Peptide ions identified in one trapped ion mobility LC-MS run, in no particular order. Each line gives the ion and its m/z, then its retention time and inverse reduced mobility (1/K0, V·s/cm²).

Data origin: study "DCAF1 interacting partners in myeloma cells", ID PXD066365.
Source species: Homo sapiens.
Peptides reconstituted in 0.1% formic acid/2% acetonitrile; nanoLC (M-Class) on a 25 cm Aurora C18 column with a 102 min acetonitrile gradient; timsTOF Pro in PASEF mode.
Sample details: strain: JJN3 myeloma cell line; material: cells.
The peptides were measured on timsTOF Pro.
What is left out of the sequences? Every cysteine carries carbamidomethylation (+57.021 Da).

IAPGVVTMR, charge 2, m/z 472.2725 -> 1/K0 0.795, RT 49.8 min
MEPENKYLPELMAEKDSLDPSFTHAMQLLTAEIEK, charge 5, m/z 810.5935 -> 1/K0 0.993, RT 110.3 min
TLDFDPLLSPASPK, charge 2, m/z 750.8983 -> 1/K0 0.981, RT 94.1 min
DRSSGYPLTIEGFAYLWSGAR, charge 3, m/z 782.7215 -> 1/K0 0.911, RT 109.8 min
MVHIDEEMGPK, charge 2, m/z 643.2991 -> 1/K0 0.906, RT 48.8 min
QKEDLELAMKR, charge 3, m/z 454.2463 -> 1/K0 0.770, RT 39.3 min
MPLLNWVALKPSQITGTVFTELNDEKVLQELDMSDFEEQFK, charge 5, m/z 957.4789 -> 1/K0 1.148, RT 117.9 min
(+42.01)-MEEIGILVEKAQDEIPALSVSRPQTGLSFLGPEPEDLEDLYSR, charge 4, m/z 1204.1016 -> 1/K0 1.330, RT 118.7 min
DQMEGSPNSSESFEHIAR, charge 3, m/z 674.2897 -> 1/K0 0.842, RT 56.1 min
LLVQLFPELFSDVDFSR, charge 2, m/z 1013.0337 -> 1/K0 1.183, RT 116.8 min
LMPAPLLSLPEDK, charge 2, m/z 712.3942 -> 1/K0 0.991, RT 93.4 min
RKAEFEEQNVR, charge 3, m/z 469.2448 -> 1/K0 0.773, RT 13.9 min
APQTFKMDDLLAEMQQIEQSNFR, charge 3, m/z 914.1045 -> 1/K0 0.973, RT 110.0 min
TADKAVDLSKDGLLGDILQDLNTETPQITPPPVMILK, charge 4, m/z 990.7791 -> 1/K0 1.122, RT 114.9 min
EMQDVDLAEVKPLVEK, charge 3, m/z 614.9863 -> 1/K0 0.911, RT 78.8 min
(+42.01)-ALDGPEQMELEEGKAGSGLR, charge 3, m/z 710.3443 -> 1/K0 0.958, RT 83.8 min
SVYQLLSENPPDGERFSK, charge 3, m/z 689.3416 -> 1/K0 0.876, RT 78.3 min
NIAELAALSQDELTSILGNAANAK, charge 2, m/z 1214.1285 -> 1/K0 1.286, RT 114.6 min
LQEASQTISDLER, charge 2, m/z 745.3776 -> 1/K0 1.010, RT 63.1 min
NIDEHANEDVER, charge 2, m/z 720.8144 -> 1/K0 0.942, RT 33.0 min
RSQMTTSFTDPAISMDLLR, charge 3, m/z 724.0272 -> 1/K0 0.880, RT 94.1 min
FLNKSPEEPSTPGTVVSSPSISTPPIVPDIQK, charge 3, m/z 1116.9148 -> 1/K0 1.093, RT 90.8 min
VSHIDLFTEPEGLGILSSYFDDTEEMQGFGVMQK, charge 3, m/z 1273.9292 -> 1/K0 1.188, RT 114.8 min
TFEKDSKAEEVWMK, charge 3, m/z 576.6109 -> 1/K0 0.831, RT 50.4 min
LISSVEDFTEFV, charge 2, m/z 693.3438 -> 1/K0 0.937, RT 109.0 min
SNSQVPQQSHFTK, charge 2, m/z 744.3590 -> 1/K0 0.970, RT 32.0 min
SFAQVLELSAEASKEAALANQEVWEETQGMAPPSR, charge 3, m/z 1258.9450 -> 1/K0 1.161, RT 112.2 min
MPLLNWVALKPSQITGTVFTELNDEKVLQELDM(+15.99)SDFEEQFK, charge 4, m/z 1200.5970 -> 1/K0 1.035, RT 116.2 min
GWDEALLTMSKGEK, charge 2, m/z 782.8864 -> 1/K0 1.052, RT 78.8 min
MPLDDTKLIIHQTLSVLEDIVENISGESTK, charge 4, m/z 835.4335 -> 1/K0 0.905, RT 119.1 min
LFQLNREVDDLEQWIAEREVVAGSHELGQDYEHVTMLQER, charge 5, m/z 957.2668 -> 1/K0 1.044, RT 108.5 min
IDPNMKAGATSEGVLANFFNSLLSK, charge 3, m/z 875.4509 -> 1/K0 0.968, RT 112.1 min
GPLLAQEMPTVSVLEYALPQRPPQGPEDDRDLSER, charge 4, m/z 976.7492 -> 1/K0 1.057, RT 102.2 min
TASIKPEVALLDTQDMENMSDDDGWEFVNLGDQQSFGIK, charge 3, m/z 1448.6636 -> 1/K0 1.205, RT 109.4 min
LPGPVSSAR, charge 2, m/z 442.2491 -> 1/K0 0.770, RT 38.1 min
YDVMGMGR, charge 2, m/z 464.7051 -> 1/K0 0.783, RT 55.6 min
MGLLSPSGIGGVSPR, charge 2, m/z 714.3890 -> 1/K0 0.961, RT 81.1 min
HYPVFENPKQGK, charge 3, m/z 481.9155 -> 1/K0 0.794, RT 36.2 min
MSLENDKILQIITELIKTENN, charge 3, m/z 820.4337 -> 1/K0 0.929, RT 114.7 min
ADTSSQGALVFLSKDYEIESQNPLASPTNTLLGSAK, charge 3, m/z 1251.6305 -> 1/K0 1.184, RT 105.7 min
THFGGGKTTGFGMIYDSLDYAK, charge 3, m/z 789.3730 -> 1/K0 0.921, RT 85.8 min
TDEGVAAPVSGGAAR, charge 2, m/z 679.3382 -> 1/K0 0.912, RT 41.1 min
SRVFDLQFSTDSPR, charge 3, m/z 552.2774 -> 1/K0 0.788, RT 73.4 min
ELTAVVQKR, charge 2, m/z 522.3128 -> 1/K0 0.861, RT 33.2 min
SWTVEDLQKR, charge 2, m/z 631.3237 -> 1/K0 0.931, RT 55.0 min
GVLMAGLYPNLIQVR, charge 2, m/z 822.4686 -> 1/K0 1.061, RT 101.6 min
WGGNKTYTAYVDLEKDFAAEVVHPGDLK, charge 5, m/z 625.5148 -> 1/K0 0.915, RT 99.5 min
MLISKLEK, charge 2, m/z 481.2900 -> 1/K0 0.849, RT 43.1 min
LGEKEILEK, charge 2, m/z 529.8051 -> 1/K0 0.836, RT 39.7 min
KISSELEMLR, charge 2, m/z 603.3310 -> 1/K0 0.920, RT 58.2 min
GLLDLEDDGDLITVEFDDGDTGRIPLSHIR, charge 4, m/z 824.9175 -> 1/K0 0.995, RT 107.3 min